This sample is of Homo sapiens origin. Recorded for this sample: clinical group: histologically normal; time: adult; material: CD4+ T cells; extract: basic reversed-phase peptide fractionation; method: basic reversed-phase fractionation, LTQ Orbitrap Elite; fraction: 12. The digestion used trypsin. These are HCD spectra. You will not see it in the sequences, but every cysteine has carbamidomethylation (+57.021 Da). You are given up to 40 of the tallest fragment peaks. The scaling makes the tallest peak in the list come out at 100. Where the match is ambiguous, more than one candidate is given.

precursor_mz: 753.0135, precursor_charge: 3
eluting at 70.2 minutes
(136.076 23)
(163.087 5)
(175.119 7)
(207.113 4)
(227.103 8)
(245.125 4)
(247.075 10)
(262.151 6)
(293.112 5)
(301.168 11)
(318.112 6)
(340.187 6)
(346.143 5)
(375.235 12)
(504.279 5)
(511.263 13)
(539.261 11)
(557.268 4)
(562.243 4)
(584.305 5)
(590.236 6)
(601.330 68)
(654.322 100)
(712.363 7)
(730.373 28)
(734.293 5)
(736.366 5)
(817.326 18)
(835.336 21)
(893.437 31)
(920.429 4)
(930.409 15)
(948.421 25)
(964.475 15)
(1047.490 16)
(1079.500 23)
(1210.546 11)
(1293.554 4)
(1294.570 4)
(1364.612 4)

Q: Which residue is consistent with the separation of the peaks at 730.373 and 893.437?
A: Observed 163.064, residue mass 163.063, matched to tyrosine (Y).

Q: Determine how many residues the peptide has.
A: Residues: 19.

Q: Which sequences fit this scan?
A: [+43.0058]-FFDHSGTLVMDAYEPEISR (near certain)

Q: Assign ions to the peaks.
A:
m/z 136.076: immonium Y
m/z 163.087: a1
m/z 175.119: y1
m/z 227.103: int(EP)
m/z 245.125: y2-NH3
m/z 247.075: int(MD)
m/z 262.151: y2
m/z 293.112: int(YE)
m/z 301.168: y5^2
m/z 318.112: int(MDA)
m/z 340.187: int(PEI)
m/z 346.143: int(VMD)
m/z 375.235: y3
m/z 504.279: y4
m/z 562.243: a4
m/z 584.305: y5-NH3
m/z 590.236: b4
m/z 601.330: y5
m/z 712.363: y6-H2O
m/z 730.373: y6
m/z 734.293: b6
m/z 817.326: b7-H2O
m/z 835.336: b7
m/z 893.437: y7
m/z 920.429: a8
m/z 930.409: b8-H2O
m/z 948.421: b8
m/z 964.475: y8
m/z 1047.490: b9
m/z 1079.500: y9
m/z 1210.546: y10
m/z 1293.554: b11

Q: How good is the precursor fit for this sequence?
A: With a calculated m/z of 753.0125, the error comes to +1.3 ppm.

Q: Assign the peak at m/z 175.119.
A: The ion y1 accounts for m/z 175.119: the last residue (R), charge 1+.